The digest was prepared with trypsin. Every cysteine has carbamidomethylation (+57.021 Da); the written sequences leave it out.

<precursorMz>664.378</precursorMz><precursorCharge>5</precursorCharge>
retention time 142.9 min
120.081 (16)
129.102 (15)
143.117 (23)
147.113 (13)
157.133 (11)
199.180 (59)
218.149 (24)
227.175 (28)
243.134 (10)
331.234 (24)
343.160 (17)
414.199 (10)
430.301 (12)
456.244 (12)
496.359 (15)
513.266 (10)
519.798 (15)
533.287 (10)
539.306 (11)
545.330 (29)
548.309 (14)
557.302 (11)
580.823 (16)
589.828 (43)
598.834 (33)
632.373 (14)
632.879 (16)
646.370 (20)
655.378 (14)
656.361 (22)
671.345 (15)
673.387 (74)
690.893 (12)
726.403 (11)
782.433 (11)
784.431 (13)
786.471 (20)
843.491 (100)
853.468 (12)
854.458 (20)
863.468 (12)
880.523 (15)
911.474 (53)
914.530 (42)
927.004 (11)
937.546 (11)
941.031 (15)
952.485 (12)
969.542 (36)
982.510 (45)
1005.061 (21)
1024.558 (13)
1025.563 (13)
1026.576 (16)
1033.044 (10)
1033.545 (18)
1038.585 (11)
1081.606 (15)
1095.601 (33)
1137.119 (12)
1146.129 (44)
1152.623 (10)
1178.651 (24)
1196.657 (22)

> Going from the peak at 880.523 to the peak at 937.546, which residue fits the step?
The peaks are 57.023 apart, matching glycine (G) with residue mass 57.021.

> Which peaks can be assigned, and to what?
129.10 y1-H2O
147.11 y1
199.18 a2
218.15 y2
227.18 b2
243.13 internal LE
331.23 y3
343.16 internal QDV
414.20 internal GIQD
430.30 y4
456.24 internal IQDV
496.36 b4
519.80 b10^2
539.31 b11-H2O^2
545.33 y5
548.31 b11^2
589.83 b12-H2O^2
598.83 b12^2
646.37 b13-H2O^2
655.38 b13^2
656.36 y6-NH3
673.39 y6
690.89 b14^2
786.47 y7
843.49 y8
880.52 b8
914.53 y9
927.00 b19^2
937.55 b9
941.03 y18^2
969.54 y19^2
1005.06 y20^2
1038.59 b10
1081.61 b22^2
1137.12 b23-H2O^2
1146.13 b23^2
1178.65 b12-H2O
1196.66 b12

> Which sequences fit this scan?
1. IILRPASEGTGTIAGGAMRPVLELAGIQDVIAK - secure

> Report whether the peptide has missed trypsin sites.
There are none.

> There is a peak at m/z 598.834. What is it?
mz=598.834; ion=b12^2; description=the first 12 residues (IILRPASEGTGT), charge 2+